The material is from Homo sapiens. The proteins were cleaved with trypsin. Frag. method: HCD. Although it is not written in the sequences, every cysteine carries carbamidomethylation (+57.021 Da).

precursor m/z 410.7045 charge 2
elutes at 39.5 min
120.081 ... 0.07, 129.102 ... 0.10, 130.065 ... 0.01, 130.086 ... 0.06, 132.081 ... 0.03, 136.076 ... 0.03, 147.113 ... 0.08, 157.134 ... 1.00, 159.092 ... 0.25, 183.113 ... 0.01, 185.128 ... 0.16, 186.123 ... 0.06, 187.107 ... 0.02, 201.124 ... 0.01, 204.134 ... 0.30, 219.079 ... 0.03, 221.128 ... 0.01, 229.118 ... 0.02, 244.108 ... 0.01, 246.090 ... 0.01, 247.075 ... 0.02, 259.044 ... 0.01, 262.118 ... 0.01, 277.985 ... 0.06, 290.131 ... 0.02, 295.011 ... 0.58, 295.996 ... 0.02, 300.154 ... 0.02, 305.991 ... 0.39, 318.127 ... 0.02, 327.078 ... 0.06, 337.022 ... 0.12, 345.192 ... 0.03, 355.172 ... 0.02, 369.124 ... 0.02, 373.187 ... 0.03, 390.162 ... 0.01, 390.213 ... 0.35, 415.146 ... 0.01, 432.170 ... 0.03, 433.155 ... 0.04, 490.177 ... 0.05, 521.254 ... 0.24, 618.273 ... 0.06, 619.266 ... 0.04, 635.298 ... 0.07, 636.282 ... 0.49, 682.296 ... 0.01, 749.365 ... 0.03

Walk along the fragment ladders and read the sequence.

Precursor m/z 410.7045 at 2+ works out to 819.394 Da neutral mass.

The y-ion series, read from the C-terminus, with a start of 19.018 (water plus a proton):
y1 147.113: +128.095 = K
y2 204.134: +57.021 = G
y3 390.213: +186.079 = W
y4 521.254: +131.041 = M
y5 636.282: +115.028 = a mass that would fit D
y6 749.365: +113.083 = L/I
Subtracting the last y ion from MH+: 71.04 = A

Reading from the N-terminal end, the b series starts at a proton (1.007):
b2 185.128: +184.121 = perhaps A + L/I (order unknown)
b3 300.154: +115.026 = a mass that would fit D

Partial sequence: AL[115.026]MWGK. Leu and Ile weigh the same, so both are written L.

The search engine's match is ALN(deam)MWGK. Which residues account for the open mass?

115.026 Da is N(deam), whose residues add up to 115.027.
The whole peptide comes to 819.395 Da, against 819.394 measured.

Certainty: firm
Peak assignments: 129.102 (y1-H2O), 130.086 (y1-NH3), 147.113 (y1), 157.134 (a2), 159.092 (immonium W), 185.128 (b2), 186.123 (y2-H2O), 187.107 (y2-NH3), 201.124 (int LN(deam)-CO), 204.134 (y2), 219.079 (int N(deam)M-CO), 229.118 (int LN(deam)), 244.108 (int WG), 247.075 (int N(deam)M), 290.131 (int MW-CO), 300.154 (b3), 318.127 (int MW), 373.187 (y3-NH3), 390.213 (y3), 433.155 (int N(deam)MW), 490.177 (int N(deam)MWG), 521.254 (y4), 636.282 (y5), 749.365 (y6)